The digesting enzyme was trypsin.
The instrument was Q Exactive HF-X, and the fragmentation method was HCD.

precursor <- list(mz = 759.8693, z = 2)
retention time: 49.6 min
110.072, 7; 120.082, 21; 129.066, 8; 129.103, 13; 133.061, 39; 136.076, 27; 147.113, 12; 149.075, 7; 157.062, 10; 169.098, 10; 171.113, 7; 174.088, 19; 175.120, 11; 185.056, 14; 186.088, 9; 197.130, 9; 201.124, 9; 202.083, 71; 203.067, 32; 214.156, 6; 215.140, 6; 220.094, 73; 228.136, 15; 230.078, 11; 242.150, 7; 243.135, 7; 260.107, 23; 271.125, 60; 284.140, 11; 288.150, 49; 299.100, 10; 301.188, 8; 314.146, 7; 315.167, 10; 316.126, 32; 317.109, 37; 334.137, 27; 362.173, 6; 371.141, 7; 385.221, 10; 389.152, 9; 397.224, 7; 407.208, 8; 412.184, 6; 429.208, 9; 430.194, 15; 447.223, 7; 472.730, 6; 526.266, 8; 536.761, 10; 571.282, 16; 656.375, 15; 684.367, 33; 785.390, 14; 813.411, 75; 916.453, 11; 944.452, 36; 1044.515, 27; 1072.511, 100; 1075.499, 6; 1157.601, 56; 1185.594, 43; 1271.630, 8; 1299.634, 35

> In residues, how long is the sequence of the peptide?
Its length is 12 residues.

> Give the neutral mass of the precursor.
The neutral mass is 1517.724 Da, from (m/z − 1.00728) × 2.

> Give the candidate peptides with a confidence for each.
MRPWLEMQINSN, probability 0.99

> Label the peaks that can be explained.
133.06 → y1
202.08 → y2-18
203.07 → y2-17
214.16 → QI-28 internal
215.14 → LE-28 internal
220.09 → y2
228.14 → IN internal
242.15 → QI internal
243.14 → LE internal
260.11 → MQ internal
271.13 → b2-17
284.14 → PW internal
288.15 → b2
315.17 → INS internal
316.13 → y3-18
317.11 → y3-17
334.14 → y3
371.14 → EMQ-18 internal
389.15 → EMQ internal
397.22 → PWL internal
407.21 → b6(2+)
429.21 → y4-18
430.19 → y4-17
447.22 → y4
472.73 → b7(2+)
526.27 → PWLE internal
536.76 → b8(2+)
571.28 → b4
656.38 → a5
684.37 → b5
813.41 → b6
916.45 → a7
944.45 → b7
1044.52 → a8
1072.51 → b8
1157.60 → a9
1185.59 → b9
1299.63 → b10

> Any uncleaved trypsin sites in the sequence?
None present.

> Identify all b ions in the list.
b2, b4, b5, b6, b7, b8, b9 and b10.